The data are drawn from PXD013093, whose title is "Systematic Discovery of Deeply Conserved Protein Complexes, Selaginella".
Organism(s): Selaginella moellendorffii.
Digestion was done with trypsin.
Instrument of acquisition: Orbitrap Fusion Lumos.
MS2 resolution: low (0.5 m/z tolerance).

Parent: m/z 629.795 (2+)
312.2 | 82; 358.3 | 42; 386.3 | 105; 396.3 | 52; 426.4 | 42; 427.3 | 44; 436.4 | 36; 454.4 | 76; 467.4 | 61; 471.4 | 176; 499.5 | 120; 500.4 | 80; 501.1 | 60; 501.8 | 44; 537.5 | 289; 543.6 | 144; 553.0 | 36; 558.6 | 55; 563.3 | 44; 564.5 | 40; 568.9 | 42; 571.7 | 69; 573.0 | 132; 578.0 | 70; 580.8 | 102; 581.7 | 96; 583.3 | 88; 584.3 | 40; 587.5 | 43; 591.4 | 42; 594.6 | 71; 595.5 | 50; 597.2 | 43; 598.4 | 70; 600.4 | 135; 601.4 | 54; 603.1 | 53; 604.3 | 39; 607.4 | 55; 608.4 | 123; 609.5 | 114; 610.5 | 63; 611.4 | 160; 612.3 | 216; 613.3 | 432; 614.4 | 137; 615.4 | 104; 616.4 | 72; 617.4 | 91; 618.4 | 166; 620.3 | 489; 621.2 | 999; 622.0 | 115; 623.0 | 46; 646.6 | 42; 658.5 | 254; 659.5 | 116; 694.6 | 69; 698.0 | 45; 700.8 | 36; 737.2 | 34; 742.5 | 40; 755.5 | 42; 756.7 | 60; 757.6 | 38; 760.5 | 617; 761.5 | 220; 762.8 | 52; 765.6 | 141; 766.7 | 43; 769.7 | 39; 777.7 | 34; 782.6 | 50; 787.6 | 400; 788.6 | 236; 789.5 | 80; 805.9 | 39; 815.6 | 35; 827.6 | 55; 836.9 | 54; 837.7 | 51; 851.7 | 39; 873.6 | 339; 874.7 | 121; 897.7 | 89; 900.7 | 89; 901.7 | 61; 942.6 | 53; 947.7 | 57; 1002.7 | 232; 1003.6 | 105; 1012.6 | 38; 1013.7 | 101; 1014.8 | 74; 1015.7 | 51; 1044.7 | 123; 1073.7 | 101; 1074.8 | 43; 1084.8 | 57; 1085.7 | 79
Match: NAAEIFGEDHR
Certainty: 0.99
PTMs: none
Elemental formula: C53H79N17O19
Matched intensity: 41%
Explained peaks: y2 = 312.2, y3 = 427.3, y5 = 613.3, y6 = 760.5, y7 = 873.6, y8 = 1002.7, y9 = 1073.7, y9^2 = 537.5, y10^2 = 573.0, b4 = 386.3, b5 = 499.5, b6 = 646.6, b9 = 947.7, b10 = 1084.8, y6-H2O = 742.5, b8-NH3 = 815.6, a5 = 471.4, prec-H2O^2 = 621.2, y5 M+1 = 614.4, y6 M+1 = 761.5, y7 M+1 = 874.7, y8 M+1 = 1003.6, y9 M+1 = 1074.8